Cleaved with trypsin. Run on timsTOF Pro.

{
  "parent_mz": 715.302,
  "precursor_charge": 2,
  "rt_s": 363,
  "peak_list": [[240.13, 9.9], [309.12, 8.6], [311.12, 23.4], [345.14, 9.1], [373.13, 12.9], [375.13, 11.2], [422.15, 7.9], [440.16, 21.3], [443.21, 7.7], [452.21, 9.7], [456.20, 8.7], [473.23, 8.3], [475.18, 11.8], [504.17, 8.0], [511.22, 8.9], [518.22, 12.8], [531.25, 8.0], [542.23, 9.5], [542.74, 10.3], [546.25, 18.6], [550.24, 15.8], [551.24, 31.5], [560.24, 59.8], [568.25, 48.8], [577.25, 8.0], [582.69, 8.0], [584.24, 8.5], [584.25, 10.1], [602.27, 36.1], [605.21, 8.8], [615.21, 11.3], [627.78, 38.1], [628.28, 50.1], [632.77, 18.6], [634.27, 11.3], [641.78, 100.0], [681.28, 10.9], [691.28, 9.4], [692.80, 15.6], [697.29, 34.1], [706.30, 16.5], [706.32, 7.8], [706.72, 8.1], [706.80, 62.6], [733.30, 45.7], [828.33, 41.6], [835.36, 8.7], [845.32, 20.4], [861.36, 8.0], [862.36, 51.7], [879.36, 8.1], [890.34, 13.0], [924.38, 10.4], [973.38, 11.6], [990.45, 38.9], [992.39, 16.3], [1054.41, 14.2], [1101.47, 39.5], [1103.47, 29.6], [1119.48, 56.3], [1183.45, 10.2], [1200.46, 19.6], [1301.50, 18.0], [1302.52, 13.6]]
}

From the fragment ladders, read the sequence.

The precursor at m/z 715.302 with charge 2+ has a neutral mass of 1428.589 Da.

The y series goes from the C-terminus, and its starting value is water plus a proton (19.018):
y2 311.12: +292.10 = a gap (could be E + Y, in either order)
y3 440.16: +129.04 = E
y4 568.25: +128.09 = K
y5 697.29: +129.04 = E
y6 828.33: +131.04 = M
y? 1200.46: +372.13 = a gap (residues unknown)
y? 1301.50: +101.04 = T
From the last y ion to the intact peptide (MH+): 128.10 = K

The b series goes from the N-terminus, and its starting value is a proton (1.007):
b? 473.23: +472.22 = a gap (residues unknown)
b? 602.27: +129.04 = E
b? 733.30: +131.03 = M
b? 862.36: +129.06 = E
b? 990.45: +128.09 = K
b? 1119.48: +129.03 = E
Last b ion to MH+ minus water: 292.11 = a gap (could be E + Y, in either order)

Joining the ladders at b 473.23 and y 1200.46: 243.09 = a gap (could be D + Q, or E + N, or G + W, in either order)

Sequence with mass gaps: KT<243.09>EMEKE<292.10>.

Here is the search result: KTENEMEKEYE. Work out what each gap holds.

EN weighs 243.086, for the gap of 243.09.
YE weighs 292.106, for the gap of 292.10.
Whole peptide: calculated 1428.608 Da, measured 1428.589.

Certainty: secure
Explained peaks:
* 641.78 = b10^2
* 706.80 = p-17^2
* 560.24 = b9^2
* 1119.48 = b9
* 862.36 = b7
* 568.25 = y4
* 733.30 = b6
* 828.33 = y6
* 1101.47 = b9-18
* 990.45 = b8
* 602.27 = b5
* 697.29 = y5
* 551.24 = b9-18^2
* 311.12 = y2
* 440.16 = y3
* 845.32 = b7-17
* 1200.46 = y9
* 632.77 = b10-18^2
* 1301.50 = y10
* 706.30 = p-18^2
* 550.24 = y4-18
* 1054.41 = y8-17
* 373.13 = internal ENE
* 518.22 = internal EMEK
* 375.13 = internal NEM
* 1183.45 = y9-17
* 584.25 = b5-18
* 345.14 = internal TEN
* 456.20 = b4-17
* 473.23 = b4
* 422.15 = y3-18